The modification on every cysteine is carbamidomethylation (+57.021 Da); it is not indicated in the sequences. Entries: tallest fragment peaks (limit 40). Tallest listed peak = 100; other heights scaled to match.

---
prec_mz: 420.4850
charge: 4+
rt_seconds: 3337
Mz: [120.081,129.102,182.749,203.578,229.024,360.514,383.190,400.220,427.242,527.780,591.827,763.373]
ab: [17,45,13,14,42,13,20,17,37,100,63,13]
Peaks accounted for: y8++ = 527.78, y9++ +K = 591.83, y10+++ +P = 427.24, b4 = 400.22, b4-NH3 = 383.19, immonium F = 120.08
Putative peptide: KGVDPKFLRNMRFA
Match confidence: tentative
Observed mass: 1677.911 Da

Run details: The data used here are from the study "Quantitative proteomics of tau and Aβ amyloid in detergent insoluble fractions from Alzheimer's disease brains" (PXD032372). The sample was obtained from Homo sapiens. Experimental condition: material: frontal cortex; clinical group: Alzheimer's disease. Enzyme used for proteolysis: Lys-N. Fragmentation: HCD; instrument: Orbitrap Eclipse.